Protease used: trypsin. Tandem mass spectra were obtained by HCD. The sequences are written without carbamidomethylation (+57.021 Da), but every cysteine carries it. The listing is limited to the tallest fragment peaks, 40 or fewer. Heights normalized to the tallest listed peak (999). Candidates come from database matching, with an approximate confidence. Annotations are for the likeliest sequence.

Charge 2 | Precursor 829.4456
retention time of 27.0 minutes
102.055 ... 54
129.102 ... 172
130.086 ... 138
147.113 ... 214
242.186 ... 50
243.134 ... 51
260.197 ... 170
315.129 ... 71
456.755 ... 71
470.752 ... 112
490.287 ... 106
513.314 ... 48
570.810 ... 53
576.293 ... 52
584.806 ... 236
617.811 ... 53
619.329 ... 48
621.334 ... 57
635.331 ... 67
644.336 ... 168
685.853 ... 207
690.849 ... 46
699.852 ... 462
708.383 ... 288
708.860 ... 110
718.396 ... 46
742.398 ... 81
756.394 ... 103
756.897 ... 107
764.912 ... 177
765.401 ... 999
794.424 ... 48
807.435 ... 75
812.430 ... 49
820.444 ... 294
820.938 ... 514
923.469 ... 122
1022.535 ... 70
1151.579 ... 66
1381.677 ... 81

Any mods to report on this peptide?
Modifications to report: none.

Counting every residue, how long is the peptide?
The peptide is 13 residues long.

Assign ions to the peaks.
147.113 -> y1, 260.197 -> y2, 490.287 -> y4, 619.329 -> y5, 718.396 -> y6, 708.383 -> y11 2+, 243.134 -> b2, 470.752 -> b7 2+, 584.806 -> b9 2+, 635.331 -> b10 2+, 699.852 -> b11 2+, 756.394 -> b12 2+, 129.102 -> y1-H2O, 130.086 -> y1-NH3, 242.186 -> y2-H2O, 621.334 -> y10-H2O 2+, 794.424 -> b6-NH3, 923.469 -> b7-NH3, 1022.535 -> b8-NH3, 1151.579 -> b9-NH3, 576.293 -> b9-NH3 2+, 1381.677 -> b11-NH3, 690.849 -> b11-H2O 2+, 820.444 -> prec-H2O 2+, 820.938 -> prec-NH3 2+, 102.055 -> immonium E, 756.897 -> b12 2+ iso1

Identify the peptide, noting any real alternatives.
IERRQQEVETELK
Reliability: 99%

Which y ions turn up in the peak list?
y1, y2, y4, y5, y6 and y11.

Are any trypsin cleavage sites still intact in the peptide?
2; cleavage was missed after R3 and R4.